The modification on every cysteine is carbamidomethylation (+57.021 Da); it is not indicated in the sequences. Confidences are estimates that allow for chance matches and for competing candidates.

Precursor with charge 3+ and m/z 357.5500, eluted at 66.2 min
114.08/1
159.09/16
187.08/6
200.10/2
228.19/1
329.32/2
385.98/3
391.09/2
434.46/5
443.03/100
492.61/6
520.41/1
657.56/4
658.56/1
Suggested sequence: SVNIHLLFK
Probability correct: 99%
PTMs: none | Calculated mass: 1069.6284 Da | Mass error: -0.2 ppm | Bonds covered: 5 of 8 | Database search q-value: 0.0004 | Organism: Gallus gallus | Precursor neutral mass: 1069.628 Da | Order taken from the database: L6-K9
Explained peaks:
114.08/1 ?
159.09/16 a2
187.08/6 b2
200.10/2 ?
228.19/1 ?
329.32/2 ?
385.98/3 y6^2
391.09/2 ?
434.46/5 ?
443.03/100 y7^2
492.61/6 y8^2
520.41/1 y4
657.56/4 y5
658.56/1 y5 isotope

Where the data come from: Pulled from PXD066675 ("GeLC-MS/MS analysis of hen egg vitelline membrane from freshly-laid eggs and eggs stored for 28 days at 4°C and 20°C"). Sample species: Gallus gallus. Proteolysis was carried out with trypsin. Data were collected on LTQ Orbitrap Velos. MS2 resolution: low (0.5 m/z tolerance).